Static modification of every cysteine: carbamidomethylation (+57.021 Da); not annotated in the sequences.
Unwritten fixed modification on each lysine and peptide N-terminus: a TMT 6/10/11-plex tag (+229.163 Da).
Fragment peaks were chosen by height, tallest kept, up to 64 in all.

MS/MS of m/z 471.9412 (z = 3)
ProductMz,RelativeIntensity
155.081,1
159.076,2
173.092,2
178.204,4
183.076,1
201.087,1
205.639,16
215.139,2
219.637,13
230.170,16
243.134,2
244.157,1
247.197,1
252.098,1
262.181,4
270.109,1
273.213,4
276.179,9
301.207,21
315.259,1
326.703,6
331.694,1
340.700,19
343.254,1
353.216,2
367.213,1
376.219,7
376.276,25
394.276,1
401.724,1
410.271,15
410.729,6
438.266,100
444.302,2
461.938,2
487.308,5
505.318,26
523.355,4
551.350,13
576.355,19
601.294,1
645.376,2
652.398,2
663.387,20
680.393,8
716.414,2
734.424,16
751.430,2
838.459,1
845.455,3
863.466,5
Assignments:
mz,ion
376.276,y1 +K
505.318,y2 +E
576.355,y3 +A
663.387,y4 +S
734.424,y5 +A
863.466,y6 +E
301.207,b1 +A
438.266,b2 +H
219.637,b2++
551.350,b3 +L
276.179,b3++
680.393,b4 +E
340.700,b4++
751.430,b5 +A
376.219,b5++
838.459,b6 +S
487.308,y2-H2O
244.157,y2-H2O++
645.376,y4-H2O
716.414,y5-H2O
845.455,y6-H2O
331.694,b4-H2O++
367.213,b5-H2O++
410.729,b6-H2O++
273.213,a1
410.271,a2
523.355,a3
652.398,a4
159.076,int AS
173.092,int EA-CO
183.076,int EA-H2O
201.087,int EA
215.139,int LE-CO
243.134,int LE
230.170,intact tag
Matches:
* AHLEASAEK, probability 0.99
Chemical formula: C56[13C]8H106N14[15N]2O19
Monoisotopic mass: 1412.8029 Da
Matched intensity: 89%
Bonds covered: 8 of 8
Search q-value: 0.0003

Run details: Sample origin: Mus musculus. The sample: run type: fraction series; material: liver; genotype: Hlcs floxed; time: 24 h fasted; tmt mix: eGFP-injected control and iCre-injected Hlcs liver knockout; fraction: 15. The sample was digested using trypsin. Instrument: Orbitrap Fusion Lumos (fragmentation by HCD).